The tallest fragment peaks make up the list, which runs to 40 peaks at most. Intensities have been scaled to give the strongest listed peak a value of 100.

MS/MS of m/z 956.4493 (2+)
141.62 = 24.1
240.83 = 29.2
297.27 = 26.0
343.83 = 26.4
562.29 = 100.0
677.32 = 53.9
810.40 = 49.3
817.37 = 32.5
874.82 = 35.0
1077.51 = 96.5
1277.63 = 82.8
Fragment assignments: 562.29: y5, 677.32: y6, 1077.51: y10, 1277.63: y12, 810.40: y16²⁺, 817.37: b8-H2O
Suggested sequence: YEAEAATVTEAVN[Deamidated]GDRSK, probability 90%
Monoisotopic mass: 1910.8858 Da
Share of listed intensity explained: 75%
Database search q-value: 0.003
Observed mass: 1910.884 Da
Order not shown by the fragments: Y1-E2, A3-A6, T7-V8, T9-V12, G14-K18

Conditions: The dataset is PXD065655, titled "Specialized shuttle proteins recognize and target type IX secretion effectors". Material from Flavobacterium johnsoniae was analysed. Conditions of this sample: strain: CJ1827 (streptomycin-resistant derivative of ATCC 17061); material: cell lysate; medium: Casitone Yeast Extract (CYE); extract: anti-GFP co-immunoprecipitation after DSSO cross-linking. The digestion used trypsin. Instrument: Q Exactive Plus. Peaks come from MaxQuant's processed lists, in which most multiply charged fragments are given as 1+.